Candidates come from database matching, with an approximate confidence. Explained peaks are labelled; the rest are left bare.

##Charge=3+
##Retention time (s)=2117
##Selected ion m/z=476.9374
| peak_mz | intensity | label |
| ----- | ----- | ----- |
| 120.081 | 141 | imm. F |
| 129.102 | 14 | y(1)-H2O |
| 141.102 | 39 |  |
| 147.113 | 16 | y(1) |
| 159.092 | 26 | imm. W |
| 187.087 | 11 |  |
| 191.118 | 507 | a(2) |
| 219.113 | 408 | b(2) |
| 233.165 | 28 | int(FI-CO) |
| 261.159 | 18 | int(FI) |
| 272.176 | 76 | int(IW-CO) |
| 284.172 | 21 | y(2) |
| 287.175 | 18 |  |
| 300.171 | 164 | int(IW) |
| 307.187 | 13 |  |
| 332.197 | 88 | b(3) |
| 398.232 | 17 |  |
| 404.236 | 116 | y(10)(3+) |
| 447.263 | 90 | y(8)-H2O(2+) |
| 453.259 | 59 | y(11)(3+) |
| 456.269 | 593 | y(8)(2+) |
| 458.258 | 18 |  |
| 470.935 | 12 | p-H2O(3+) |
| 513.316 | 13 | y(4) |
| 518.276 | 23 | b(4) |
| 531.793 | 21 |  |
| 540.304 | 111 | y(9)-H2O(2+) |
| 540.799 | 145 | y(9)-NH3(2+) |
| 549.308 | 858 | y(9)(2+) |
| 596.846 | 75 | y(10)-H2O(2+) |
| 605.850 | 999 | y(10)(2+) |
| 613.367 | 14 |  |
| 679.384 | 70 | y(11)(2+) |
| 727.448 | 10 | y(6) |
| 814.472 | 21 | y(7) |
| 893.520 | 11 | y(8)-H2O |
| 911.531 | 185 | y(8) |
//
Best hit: AFIWPSTLTKHK, 0.99
Error: -1.5 ppm
Share of listed intensity explained: 97%
Measured neutral mass: 1427.790 Da
Stretches of unproven order: T7-L8, T9-K10

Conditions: Recorded for this sample: run type: standard. Method used for fragmentation: HCD. The peptides are synthetic standards.